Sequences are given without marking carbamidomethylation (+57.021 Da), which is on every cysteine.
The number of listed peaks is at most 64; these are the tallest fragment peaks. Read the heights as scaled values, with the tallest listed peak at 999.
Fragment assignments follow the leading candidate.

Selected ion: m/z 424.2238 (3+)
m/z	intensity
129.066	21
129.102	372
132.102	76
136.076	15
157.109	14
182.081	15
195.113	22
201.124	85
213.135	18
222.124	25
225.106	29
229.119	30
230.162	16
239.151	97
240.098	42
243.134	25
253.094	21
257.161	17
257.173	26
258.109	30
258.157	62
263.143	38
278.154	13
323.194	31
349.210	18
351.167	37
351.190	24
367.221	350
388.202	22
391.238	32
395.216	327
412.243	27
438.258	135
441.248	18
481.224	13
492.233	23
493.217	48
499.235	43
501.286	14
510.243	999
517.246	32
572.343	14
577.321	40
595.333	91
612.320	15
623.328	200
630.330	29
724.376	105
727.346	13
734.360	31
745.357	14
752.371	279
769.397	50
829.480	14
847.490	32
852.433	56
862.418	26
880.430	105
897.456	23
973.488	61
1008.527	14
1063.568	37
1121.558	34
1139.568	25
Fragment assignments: 510.243: b(4), 367.221: a(3), 395.216: b(3), 752.371: b(6), 623.328: b(5), 724.376: a(6), 880.430: b(7), 595.333: a(5), 201.124: internal DL-CO, 132.102: y(1), 258.157: b(2), 852.433: a(7), 493.217: b(4)-NH3, 240.098: internal EQ-H2O, 263.143: y(2), 1121.558: b(9)-H2O, 391.238: y(3), 517.246: internal EQKM, 734.360: b(6)-H2O, 258.109: internal EQ, 229.119: internal DL, 630.330: y(5)-H2O, 862.418: b(7)-H2O, 243.134: internal LE, 1139.568: b(9), 492.233: b(4)-H2O, 388.202: internal QKM, 253.094: internal HD, 257.161: internal QK, 230.162: a(2), 501.286: y(4)-H2O, 1008.527: b(8)
Candidates, best first:
  RTHDLEQKML, probability 0.99
Molecular formula: C53H91N17O17S; Monoisotopic mass: 1269.6500 Da; Protein: 26S proteasome non-ATPase regulatory subunit 14 (rpn-11, O76577); Location: 210-219; Taxon: Caenorhabditis elegans; Residues the ladder does not order: R1-T2

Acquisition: The sample was taken from Caenorhabditis elegans. The proteins were cleaved with chymotrypsin.